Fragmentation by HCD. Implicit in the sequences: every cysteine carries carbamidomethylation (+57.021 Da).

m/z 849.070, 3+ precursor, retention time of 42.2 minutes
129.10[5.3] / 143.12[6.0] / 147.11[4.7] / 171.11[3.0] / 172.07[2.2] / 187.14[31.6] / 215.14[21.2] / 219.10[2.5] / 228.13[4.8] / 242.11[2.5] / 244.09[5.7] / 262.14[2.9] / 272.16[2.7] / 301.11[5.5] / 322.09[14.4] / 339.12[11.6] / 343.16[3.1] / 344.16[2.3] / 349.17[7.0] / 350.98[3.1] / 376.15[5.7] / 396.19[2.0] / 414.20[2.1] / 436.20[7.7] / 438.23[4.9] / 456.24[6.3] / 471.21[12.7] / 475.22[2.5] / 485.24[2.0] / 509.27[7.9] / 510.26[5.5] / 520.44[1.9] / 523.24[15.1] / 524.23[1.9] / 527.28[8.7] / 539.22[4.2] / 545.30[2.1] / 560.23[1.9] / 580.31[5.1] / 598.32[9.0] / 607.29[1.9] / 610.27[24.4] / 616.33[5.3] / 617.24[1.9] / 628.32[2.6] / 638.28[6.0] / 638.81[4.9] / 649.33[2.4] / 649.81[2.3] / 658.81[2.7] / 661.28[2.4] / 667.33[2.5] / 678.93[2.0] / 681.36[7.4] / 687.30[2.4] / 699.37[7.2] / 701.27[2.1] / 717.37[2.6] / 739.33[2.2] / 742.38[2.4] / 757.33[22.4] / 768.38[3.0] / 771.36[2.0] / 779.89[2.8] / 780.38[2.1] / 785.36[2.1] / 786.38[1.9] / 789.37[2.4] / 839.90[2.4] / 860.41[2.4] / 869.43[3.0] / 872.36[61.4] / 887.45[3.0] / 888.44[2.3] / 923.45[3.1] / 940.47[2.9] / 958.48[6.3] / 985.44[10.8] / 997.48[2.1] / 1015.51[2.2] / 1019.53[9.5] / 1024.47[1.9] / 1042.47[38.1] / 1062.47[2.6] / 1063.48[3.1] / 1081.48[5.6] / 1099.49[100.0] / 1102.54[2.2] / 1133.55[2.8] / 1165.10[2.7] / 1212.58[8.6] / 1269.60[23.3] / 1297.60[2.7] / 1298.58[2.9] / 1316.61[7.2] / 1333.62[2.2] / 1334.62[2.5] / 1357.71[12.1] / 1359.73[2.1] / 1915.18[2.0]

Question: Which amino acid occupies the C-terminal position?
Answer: Lysine, i.e. K.

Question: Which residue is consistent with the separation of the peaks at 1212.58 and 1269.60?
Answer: The distance between the peaks is 57.02, which fits the residue mass of glycine (G), 57.02.

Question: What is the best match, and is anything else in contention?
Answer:
#1 TLGTTAATSTAGNEGLGGIDFSSSSDK: almost certain

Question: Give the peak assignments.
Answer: y11 = 1099.49 | y8 = 872.36 | y10 = 1042.47 | a2 = 187.14 | y6 = 610.27 | y13 = 1269.60 | y7 = 757.33 | b2 = 215.14 | y5 = 523.24 | y9 = 985.44 | b7-H2O = 598.32 | b6-H2O = 527.28 | y12 = 1212.58 | y4 = 436.20 | b8-H2O = 699.37 | b15-NH3 = 1316.61 | y3 = 349.17 | b5-H2O = 456.24 | b11-H2O = 958.48 | int LG-CO = 143.12 | int NE = 244.09 | y11-H2O = 1081.48 | int GNE = 301.11 | y1-H2O = 129.10 | b7 = 616.33 | int GLG = 228.13 | y1 = 147.11 | int GGID = 343.16 | int LG = 171.11 | b10-H2O = 887.45 | y2 = 262.14 | b3 = 272.16 | b8 = 717.37 | b15 13C = 1334.62 | int TAGN = 344.16 | b12-H2O = 1015.51 | int GN = 172.07 | b15 = 1333.62 | y7-H2O = 739.33 | y16(2+) = 785.36 | int NEGL = 414.20 | b6 = 545.30 | y10-H2O = 1024.47